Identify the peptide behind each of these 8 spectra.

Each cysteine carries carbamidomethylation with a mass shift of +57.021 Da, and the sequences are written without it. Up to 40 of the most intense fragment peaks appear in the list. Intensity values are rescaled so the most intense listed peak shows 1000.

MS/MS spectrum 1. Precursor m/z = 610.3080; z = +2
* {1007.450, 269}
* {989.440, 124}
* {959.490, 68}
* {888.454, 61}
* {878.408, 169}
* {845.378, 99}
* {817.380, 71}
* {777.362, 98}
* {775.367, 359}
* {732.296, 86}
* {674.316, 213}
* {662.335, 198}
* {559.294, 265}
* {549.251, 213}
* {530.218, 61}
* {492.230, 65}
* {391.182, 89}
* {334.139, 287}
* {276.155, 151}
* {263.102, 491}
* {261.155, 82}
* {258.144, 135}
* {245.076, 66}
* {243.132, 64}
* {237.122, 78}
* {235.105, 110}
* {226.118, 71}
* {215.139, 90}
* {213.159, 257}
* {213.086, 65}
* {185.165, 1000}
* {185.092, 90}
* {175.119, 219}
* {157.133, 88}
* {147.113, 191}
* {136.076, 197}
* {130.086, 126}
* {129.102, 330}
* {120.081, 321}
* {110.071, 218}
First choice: VIETDLGTDEK (near certain)
Mods: none | Precursor error: +2.9 ppm
Peak annotations: y1-H2O 129.102 | y1-NH3 130.086 | y1 147.113 | a2 185.165 | b2 213.159 | int(IE-CO) 215.139 | int(IE) 243.132 | int(DE) 245.076 | y2-H2O 258.144 | y2 276.155 | y3 391.182 | y4 492.230 | y5 549.251 | y6 662.335 | y7 777.362 | y8 878.408 | y9-H2O 989.440 | y9 1007.450

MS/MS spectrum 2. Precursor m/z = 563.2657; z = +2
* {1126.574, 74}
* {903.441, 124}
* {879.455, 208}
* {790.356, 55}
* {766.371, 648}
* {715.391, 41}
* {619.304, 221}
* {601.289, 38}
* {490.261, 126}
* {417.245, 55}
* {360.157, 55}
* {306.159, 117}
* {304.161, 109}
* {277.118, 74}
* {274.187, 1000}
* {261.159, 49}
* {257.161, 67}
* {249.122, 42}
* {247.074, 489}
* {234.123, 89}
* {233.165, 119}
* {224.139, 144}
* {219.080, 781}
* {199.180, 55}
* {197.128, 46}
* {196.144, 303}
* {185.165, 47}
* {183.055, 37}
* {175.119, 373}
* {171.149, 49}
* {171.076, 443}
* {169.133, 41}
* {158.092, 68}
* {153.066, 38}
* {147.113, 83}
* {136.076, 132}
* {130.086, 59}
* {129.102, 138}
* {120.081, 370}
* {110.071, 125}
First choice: DMIFETDVR (near certain)
Mods: none | Precursor error: -0.3 ppm
Peak annotations: imm. F 120.081 | y1-NH3 158.092 | y1 175.119 | a2 219.080 | int(IF-CO) 233.165 | b2 247.074 | int(FE-CO) 249.122 | y2-NH3 257.161 | int(IF) 261.159 | y2 274.187 | int(FE) 277.118 | b3 360.157 | y4 490.261 | y5-H2O 601.289 | y5 619.304 | y6 766.371 | y7 879.455

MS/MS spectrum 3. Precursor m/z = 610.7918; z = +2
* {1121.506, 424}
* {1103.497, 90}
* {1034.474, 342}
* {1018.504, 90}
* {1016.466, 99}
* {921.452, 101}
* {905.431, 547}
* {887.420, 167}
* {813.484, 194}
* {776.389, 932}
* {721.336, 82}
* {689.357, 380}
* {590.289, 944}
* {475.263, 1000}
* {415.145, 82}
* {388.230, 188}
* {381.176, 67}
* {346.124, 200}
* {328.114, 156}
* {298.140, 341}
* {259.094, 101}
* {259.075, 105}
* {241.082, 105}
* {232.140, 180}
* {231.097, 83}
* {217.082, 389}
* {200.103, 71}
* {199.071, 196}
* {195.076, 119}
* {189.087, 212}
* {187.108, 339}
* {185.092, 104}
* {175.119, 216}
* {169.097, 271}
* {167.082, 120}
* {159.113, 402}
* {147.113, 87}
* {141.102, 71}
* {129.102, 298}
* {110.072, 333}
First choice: VSEESVDSGVGR (near certain)
Mods: none | Precursor error: +0.8 ppm
Peak annotations: a2 159.113 | b2-H2O 169.097 | y1 175.119 | b2 187.108 | int(SE-CO) 189.087 | int(SE-H2O) 199.071 | int(SE) 217.082 | int(EE-CO) 231.097 | y2 232.140 | int(EE-H2O) 241.082 | int(EE) 259.094 | b3-H2O 298.140 | int(SEE-H2O) 328.114 | int(SEE) 346.124 | y4 388.230 | y5 475.263 | y6 590.289 | y7 689.357 | y8 776.389 | y9-H2O 887.420 | y9 905.431 | y10-H2O 1016.466 | y10 1034.474 | y11-H2O 1103.497 | y11 1121.506

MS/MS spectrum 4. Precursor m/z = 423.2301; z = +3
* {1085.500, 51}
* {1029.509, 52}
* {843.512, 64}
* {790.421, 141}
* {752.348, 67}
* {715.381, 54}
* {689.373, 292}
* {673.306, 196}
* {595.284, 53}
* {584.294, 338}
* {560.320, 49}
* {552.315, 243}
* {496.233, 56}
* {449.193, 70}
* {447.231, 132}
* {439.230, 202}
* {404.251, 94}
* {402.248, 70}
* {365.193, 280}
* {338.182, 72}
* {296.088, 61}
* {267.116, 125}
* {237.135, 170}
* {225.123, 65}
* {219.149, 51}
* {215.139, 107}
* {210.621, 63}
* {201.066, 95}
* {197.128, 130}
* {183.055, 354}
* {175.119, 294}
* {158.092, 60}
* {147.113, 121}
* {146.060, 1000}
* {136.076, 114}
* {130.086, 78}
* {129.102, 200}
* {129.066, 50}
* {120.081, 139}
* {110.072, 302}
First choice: TLHNEIISQGR (near certain)
Mods: none | Precursor error: +0.3 ppm
Peak annotations: imm. H 110.072 | y1-NH3 158.092 | y1 175.119 | b2-H2O 197.128 | b2 215.139 | y4 447.231 | y5 560.320 | b5 595.284

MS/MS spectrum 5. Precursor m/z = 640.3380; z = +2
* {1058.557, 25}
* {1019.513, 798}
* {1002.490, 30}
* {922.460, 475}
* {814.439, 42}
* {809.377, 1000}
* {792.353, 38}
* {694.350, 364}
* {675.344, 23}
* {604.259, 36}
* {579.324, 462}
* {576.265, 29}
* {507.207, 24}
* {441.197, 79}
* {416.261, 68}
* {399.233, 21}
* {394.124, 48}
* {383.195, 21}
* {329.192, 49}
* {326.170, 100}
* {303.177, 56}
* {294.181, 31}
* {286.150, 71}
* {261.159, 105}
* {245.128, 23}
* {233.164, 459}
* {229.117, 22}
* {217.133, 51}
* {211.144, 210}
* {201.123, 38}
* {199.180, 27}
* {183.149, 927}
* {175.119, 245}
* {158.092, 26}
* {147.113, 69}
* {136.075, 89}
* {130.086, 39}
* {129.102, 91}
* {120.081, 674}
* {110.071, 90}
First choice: LFPIDDYLQR (near certain)
Mods: none | Precursor error: +0.5 ppm
Peak annotations: imm. F 120.081 | imm. Y 136.075 | y1-NH3 158.092 | y1 175.119 | int(PI-CO) 183.149 | int(ID-CO) 201.123 | int(PI) 211.144 | int(FP-CO) 217.133 | int(ID) 229.117 | a2 233.164 | int(FP) 245.128 | b2 261.159 | y2-NH3 286.150 | y2 303.177 | int(PID) 326.170 | int(DDY) 394.124 | y3-NH3 399.233 | y3 416.261 | int(PIDD) 441.197 | int(IDDY) 507.207 | y4 579.324 | int(PIDDY) 604.259 | y5 694.350 | y6-NH3 792.353 | y6 809.377 | y7 922.460 | y8-NH3 1002.490 | y8 1019.513

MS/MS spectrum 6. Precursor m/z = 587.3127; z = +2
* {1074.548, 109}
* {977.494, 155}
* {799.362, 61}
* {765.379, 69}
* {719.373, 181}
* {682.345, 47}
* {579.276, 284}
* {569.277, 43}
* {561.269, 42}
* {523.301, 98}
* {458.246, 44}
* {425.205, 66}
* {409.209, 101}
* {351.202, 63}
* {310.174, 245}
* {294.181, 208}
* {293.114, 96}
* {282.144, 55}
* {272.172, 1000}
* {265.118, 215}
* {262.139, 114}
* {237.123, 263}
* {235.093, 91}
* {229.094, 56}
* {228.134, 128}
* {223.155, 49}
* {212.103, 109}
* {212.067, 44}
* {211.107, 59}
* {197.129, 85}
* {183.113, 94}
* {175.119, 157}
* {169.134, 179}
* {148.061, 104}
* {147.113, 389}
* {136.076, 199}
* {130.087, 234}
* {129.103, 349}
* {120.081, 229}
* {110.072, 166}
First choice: VPPTTVPGDYK (near certain)
Mods: none | Precursor error: +2.6 ppm
Peak annotations: y1-H2O 129.103 | y1-NH3 130.087 | imm. Y 136.076 | y1 147.113 | a2 169.134 | b2 197.129 | b3 294.181 | y2 310.174 | y3 425.205 | y5-H2O 561.269 | y5 579.276 | y9 977.494 | y10 1074.548

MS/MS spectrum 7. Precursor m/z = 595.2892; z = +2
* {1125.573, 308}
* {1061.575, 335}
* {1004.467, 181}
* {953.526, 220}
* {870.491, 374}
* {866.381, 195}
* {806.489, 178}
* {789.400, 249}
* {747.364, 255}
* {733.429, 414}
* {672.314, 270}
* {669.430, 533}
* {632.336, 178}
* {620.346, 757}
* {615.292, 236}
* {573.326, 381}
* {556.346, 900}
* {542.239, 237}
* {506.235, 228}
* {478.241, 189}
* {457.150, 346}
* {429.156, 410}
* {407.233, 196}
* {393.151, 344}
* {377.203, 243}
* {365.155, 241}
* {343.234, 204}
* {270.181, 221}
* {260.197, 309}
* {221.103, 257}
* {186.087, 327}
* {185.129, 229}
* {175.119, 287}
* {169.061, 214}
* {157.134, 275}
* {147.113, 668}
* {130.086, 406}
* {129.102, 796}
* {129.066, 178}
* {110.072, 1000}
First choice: GDM[+15.9949]HIGGVM[+15.9949]LK (near certain)
Mods: oxidation on M3 and oxidation on M9 | Precursor error: +0.6 ppm
Peak annotations: imm. H 110.072 | y1-H2O 129.102 | y1-NH3 130.086 | y1 147.113 | y2 260.197 | y3-CH4SO 343.234 | b4-CH4SO 393.151 | y3 407.233 | a4 429.156 | b4 457.150 | b5-CH4SO 506.235 | y6-CH4SO 556.346 | y6 620.346 | y7-CH4SO 669.430 | y7 733.429 | y8-CH4SO 806.489 | b9-CH4SO 866.381 | y8 870.491 | y9-CH4SO 953.526

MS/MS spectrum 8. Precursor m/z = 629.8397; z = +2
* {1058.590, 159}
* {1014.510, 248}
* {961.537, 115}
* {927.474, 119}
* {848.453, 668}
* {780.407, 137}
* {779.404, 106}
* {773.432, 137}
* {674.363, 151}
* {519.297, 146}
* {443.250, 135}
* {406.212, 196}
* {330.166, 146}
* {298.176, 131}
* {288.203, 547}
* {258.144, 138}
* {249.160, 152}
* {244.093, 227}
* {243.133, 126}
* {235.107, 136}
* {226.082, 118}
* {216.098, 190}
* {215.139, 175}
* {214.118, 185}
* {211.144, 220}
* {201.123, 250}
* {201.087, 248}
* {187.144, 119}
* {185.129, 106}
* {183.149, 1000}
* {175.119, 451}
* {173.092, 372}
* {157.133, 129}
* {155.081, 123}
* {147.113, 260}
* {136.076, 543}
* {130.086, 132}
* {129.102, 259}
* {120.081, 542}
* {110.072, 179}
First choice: AEPISLEIMQK (near certain)
Mods: none | Precursor error: +0.8 ppm
Peak annotations: y1-H2O 129.102 | y1-NH3 130.086 | y1 147.113 | a2 173.092 | b2 201.087 | y2-NH3 258.144 | int(PIS) 298.176 | int(SLE) 330.166 | y3 406.212 | int(ISLE) 443.250 | y4 519.297 | y7 848.453 | y8 961.537 | y9 1058.590

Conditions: The study's record names Spodoptera frugiperda and Trichoplusia ni. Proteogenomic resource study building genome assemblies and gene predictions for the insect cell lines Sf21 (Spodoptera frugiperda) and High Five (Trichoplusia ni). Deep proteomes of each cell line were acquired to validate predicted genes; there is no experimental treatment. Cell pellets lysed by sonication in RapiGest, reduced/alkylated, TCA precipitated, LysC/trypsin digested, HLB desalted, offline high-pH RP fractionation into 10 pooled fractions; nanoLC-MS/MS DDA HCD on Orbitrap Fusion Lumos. Digestion enzyme: trypsin. Fragments with a clear isotope pattern were recalculated as singly charged ions.